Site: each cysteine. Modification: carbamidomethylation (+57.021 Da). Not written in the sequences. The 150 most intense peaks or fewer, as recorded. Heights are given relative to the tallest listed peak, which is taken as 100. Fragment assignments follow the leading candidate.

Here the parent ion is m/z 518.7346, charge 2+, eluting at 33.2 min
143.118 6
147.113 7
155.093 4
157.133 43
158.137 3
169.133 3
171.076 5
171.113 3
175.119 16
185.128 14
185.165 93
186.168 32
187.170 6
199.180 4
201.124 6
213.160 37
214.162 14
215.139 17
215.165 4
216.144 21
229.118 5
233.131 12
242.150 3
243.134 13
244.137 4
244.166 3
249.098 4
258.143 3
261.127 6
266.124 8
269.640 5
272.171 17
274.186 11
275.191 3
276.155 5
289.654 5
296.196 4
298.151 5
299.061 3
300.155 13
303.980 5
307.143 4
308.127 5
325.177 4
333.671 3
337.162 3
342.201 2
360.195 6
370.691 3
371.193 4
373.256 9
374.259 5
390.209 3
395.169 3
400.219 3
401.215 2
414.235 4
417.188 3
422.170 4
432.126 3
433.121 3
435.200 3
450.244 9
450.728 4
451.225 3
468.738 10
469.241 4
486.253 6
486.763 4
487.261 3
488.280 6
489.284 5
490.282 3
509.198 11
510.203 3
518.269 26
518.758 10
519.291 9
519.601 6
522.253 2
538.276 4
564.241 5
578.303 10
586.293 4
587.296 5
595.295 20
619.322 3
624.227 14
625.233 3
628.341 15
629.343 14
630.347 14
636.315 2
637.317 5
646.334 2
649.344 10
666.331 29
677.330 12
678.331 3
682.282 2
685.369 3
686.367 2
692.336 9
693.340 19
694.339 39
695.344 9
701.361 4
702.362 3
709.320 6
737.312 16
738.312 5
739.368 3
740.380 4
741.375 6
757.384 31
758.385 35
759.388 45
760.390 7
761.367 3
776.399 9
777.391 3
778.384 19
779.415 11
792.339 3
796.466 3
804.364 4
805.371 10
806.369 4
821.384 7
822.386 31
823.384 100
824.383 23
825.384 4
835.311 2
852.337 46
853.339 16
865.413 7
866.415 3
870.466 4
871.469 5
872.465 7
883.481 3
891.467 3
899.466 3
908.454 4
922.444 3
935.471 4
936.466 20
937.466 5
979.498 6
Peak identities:
m/z 147.11: y1
m/z 307.14: y2
m/z 422.17: y3
m/z 509.20: y4
m/z 624.23: y5
m/z 737.31: y6
m/z 852.34: y7
m/z 185.13: b2
m/z 300.16: b3
m/z 835.31: y7-NH3
m/z 157.13: a2
m/z 158.14: a2 isotope
m/z 510.20: y4 isotope
m/z 625.23: y5 isotope
m/z 738.31: y6 isotope
m/z 853.34: y7 isotope
Sequence: ALDLDSN[Deamidated]CK, probable, 90%
Bond coverage: 7 of 8
Protein match: Stress-induced-phosphoprotein 1 (STIP1, Q3ZBZ8)
Protein's organism: Bos taurus

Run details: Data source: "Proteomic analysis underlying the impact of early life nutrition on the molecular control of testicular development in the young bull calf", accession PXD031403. Species of origin: Bos taurus. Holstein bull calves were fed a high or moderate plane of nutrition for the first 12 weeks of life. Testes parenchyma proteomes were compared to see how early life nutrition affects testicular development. Testis tissue homogenized, digested with PreOmics iST kit; label-free DDA on Q Exactive HF-X with M-Class UPLC, C18 column, 85 min gradient. Sample conditions: material: testes parenchyma. The digesting enzyme was trypsin. Fragmentation by HCD.